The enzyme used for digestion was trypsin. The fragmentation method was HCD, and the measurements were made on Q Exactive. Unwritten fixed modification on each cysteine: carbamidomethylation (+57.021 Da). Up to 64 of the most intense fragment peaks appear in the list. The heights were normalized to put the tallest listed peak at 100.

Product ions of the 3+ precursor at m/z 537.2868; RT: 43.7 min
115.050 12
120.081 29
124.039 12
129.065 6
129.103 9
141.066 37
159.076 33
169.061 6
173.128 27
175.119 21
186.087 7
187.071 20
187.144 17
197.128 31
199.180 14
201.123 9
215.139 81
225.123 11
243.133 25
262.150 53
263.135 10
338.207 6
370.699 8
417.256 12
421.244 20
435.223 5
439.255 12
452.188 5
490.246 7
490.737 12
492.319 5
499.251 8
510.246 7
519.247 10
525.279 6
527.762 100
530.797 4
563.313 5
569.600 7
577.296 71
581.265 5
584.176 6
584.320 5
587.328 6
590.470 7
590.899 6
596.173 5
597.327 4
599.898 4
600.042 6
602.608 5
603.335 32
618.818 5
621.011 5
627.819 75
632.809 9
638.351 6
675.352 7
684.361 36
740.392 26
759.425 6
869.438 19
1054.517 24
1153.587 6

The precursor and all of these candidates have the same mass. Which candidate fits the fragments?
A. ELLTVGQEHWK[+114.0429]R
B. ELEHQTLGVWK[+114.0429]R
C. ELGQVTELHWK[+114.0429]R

Best fit: A

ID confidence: 0.99
Peaks accounted for: 173.128 -> int TV-28, 175.119 -> y1, 186.087 -> int GQ, 201.123 -> int TV, 215.139 -> a2, 225.123 -> b2-18, 243.133 -> b2, 338.207 -> b3-18, 370.699 -> y4^2, 417.256 -> y2, 435.223 -> y5^2, 439.255 -> b4-18, 452.188 -> int GQEH, 490.246 -> y6-18^2, 490.737 -> y6-17^2, 499.251 -> y6^2, 519.247 -> y7-17^2, 527.762 -> y7^2, 577.296 -> y8^2, 603.335 -> y3, 618.818 -> y9-18^2, 627.819 -> y9^2, 675.352 -> y10-18^2, 684.361 -> y10^2, 740.392 -> y4, 869.438 -> y5, 1054.517 -> y7, 1153.587 -> y8